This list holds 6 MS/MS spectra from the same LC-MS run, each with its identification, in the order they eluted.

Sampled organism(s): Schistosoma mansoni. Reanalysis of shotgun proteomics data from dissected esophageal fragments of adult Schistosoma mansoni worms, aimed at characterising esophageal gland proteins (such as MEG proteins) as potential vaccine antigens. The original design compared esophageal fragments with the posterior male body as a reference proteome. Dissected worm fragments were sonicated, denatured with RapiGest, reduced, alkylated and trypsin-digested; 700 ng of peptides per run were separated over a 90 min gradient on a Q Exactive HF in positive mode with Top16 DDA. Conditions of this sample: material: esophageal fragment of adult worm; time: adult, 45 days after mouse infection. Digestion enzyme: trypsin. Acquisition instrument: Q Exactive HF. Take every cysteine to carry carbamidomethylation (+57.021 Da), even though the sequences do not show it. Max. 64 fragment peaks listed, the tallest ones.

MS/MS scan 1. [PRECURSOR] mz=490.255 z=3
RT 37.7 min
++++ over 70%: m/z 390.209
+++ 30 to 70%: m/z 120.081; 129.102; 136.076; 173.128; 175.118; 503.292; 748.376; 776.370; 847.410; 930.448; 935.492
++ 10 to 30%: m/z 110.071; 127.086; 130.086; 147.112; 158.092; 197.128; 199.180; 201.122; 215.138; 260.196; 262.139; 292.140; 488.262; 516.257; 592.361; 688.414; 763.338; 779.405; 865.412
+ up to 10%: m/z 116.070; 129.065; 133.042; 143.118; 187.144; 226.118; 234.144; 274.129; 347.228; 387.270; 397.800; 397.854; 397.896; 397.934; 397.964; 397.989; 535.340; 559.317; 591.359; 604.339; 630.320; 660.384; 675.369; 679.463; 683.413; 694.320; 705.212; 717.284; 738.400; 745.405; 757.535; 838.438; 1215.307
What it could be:
#1 EIGPHPYATIGASR (almost certain, 99%)
PTMs: none
Chemical formula: C65H101N19O20
Order taken from the database: E1-H5, Y7-A8, G11-S13
Peak identities: 110.071 (imm. H) | 129.065 (GA internal) | 136.076 (imm. Y) | 158.092 (y1-NH3) | 175.118 (y1) | 215.138 (a2) | 292.140 (GPH internal) | 390.209 (y4) | 503.292 (y5) | 516.257 (b5-H2O) | 604.339 (y6) | 776.370 (b7-H2O) | 838.438 (y8) | 847.410 (b8-H2O) | 865.412 (b8) | 935.492 (y9)

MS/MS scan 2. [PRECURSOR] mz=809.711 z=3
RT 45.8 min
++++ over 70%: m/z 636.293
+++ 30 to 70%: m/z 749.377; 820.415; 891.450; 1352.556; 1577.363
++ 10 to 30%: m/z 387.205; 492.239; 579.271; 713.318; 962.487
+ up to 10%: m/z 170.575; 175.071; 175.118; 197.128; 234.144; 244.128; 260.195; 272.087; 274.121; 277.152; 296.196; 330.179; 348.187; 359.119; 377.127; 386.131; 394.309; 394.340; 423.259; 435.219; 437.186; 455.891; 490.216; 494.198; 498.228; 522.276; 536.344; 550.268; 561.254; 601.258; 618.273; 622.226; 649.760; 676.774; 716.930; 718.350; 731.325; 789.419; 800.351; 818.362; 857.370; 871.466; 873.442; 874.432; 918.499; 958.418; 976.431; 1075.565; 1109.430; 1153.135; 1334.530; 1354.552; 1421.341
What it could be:
#1 SGVGGGTGSASGTSSSDLAAALGSGSNSK (almost certain, 99%)
PTMs: none
Chemical formula: C94H159N31O44
Order taken from the database: S1-V3, G4-A10, G12-T13, S14-D17, S28-K29
Peak identities: 175.071 (SS internal) | 234.144 (y2) | 244.128 (b3) | 330.179 (y3-H2O) | 348.187 (y3) | 377.127 (SSSD internal) | 435.219 (y4) | 492.239 (y5) | 498.228 (b7-H2O) | 579.271 (y6) | 636.293 (y7) | 713.318 (b10-H2O) | 731.325 (b10) | 749.377 (y8) | 800.351 (b11-H2O) | 818.362 (b11) | 820.415 (y9) | 857.370 (b12-H2O) | 873.442 (y10-H2O) | 874.432 (y10-NH3) | 891.450 (y10) | 958.418 (b13-H2O) | 962.487 (y11) | 976.431 (b13) | 1075.565 (y12) | 1334.530 (b17-H2O) | 1352.556 (b17)

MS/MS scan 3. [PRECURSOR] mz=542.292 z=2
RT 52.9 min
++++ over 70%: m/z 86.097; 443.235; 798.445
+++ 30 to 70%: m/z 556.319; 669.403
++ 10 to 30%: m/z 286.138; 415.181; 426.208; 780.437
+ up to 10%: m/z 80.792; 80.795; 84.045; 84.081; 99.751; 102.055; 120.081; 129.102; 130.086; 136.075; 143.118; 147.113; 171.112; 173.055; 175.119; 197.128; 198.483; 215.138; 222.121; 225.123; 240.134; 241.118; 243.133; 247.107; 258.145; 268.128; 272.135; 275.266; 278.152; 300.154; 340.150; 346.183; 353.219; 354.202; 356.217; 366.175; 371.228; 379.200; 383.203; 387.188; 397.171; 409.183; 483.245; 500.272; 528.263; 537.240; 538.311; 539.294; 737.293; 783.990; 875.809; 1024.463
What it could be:
#1 DGIELLPGNR (almost certain, 99%)
PTMs: none
Chemical formula: C46H78N14O16
Order taken from the database: D1-G2, G8-N9
Peak identities: 84.045 (imm. E-H2O) | 86.097 (imm. L/I) | 102.055 (imm. E) | 143.118 (GI-CO internal) | 171.112 (GI internal) | 173.055 (b2) | 175.119 (y1) | 215.138 (IE-CO internal) | 225.123 (IE-H2O internal) | 243.133 (IE internal) | 258.145 (a3) | 268.128 (b3-H2O) | 272.135 (y2-NH3) | 286.138 (b3) | 300.154 (GIE internal) | 346.183 (y3) | 356.217 (IEL internal) | 387.188 (a4) | 397.171 (b4-H2O) | 415.181 (b4) | 426.208 (y4-NH3) | 443.235 (y4) | 500.272 (a5) | 528.263 (b5) | 539.294 (y5-NH3) | 556.319 (y5) | 669.403 (y6) | 780.437 (y7-H2O) | 798.445 (y7)

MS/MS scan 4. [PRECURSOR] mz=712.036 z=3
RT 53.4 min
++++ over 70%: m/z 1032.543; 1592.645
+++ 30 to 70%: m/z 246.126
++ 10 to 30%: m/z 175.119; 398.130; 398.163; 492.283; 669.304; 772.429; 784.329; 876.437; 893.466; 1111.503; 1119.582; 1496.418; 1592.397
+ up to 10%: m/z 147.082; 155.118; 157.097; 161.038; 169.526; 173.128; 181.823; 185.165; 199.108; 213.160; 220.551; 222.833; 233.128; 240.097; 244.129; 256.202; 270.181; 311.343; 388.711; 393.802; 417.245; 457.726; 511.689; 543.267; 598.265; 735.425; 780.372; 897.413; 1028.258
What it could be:
#1 GVIVM(ox)GTQNVSPYQQVIER (highly likely, 90%)
PTMs: oxidation on M5
Chemical formula: C92H152N26O30S
Order taken from the database: G1-V2, V4-V10, P12-Y13, Q14-V16, I17-E18
Peak identities: 157.097 (b2) | 175.119 (y1) | 270.181 (b3) | 417.245 (y3) | 772.429 (y6) | 1032.543 (y8) | 1119.582 (y9)
Another precursor seems to contribute: CLDDDQM(ox)KDVIDAMYER/3 at m/z 711.63, with 598.265 (y4) | 669.304 (y5) | 784.329 (y6) | 897.413 (y7) | 1111.503 (y9)

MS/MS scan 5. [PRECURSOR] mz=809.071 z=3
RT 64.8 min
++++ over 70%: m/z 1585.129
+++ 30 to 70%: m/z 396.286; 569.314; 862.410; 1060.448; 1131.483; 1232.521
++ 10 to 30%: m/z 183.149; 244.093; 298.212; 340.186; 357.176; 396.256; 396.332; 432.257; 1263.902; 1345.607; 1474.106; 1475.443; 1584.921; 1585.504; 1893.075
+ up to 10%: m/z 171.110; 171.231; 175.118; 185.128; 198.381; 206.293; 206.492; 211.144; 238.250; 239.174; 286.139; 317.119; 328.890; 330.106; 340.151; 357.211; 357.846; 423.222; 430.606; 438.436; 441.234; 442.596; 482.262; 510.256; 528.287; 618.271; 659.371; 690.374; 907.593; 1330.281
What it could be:
#1 AVDQLIPLETLTASECDHGISR (highly likely, 90%)
PTMs: only the fixed ones
Chemical formula: C102H169N29O37S
Order taken from the database: A1-V2, Q4-T10, S14-D17, G19-S21
Peak identities: 171.110 (b2) | 175.118 (y1) | 286.139 (b3) | 340.186 (PLE internal) | 357.176 (DQL internal) | 432.257 (y4) | 441.234 (PLET internal) | 510.256 (b5-NH3) | 569.314 (y5) | 1060.448 (y9) | 1131.483 (y10) | 1232.521 (y11) | 1345.607 (y12)

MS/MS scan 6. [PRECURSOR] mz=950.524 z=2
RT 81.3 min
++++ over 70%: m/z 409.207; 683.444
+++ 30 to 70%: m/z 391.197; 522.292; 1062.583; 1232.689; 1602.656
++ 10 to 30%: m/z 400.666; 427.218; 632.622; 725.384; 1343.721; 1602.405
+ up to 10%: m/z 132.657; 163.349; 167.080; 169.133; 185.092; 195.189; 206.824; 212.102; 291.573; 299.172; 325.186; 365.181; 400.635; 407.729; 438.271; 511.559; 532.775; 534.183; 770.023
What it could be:
#1 (pyro)-QITTIQGITYDPNIIVK (highly likely, 90%)
PTMs: cyclisation to pyroglutamate on the N-terminus
Chemical formula: C87H142N20O27
Order taken from the database: Q1-T4, I5-Q6, T9-D11, P12-K17
Peak identities: 212.102 (PN internal) | 299.172 (IQG internal) | 325.186 (PNI internal) | 409.207 (b4-H2O) | 427.218 (b4) | 438.271 (PNII internal) | 522.292 (b5-H2O) | 683.444 (y6) | 725.384 (b7) | 1062.583 (y9) | 1232.689 (y11) | 1343.721 (y12-NH3)